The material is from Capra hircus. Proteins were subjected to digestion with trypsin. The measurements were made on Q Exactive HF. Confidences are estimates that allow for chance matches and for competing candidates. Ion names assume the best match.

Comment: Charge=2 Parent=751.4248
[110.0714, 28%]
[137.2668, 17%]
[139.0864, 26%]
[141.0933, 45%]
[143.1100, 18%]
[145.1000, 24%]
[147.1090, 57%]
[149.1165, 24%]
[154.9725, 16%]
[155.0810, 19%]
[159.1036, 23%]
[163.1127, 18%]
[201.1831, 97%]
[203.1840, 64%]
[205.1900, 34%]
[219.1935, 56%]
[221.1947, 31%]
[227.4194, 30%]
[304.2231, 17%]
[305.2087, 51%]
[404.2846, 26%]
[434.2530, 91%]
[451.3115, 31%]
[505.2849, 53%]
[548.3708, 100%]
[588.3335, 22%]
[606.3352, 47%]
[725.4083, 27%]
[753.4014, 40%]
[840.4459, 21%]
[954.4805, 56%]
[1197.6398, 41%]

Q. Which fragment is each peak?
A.
305.21 → cleaved tag
434.25 → b1
451.31 → y1
505.28 → b2
548.37 → y2
588.33 → b3-H2O
606.34 → b3
725.41 → a4
753.40 → b4
840.45 → b5
954.48 → b6

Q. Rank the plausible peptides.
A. [iTRAQ8plex]-EATFSNPK[iTRAQ8plex] 99%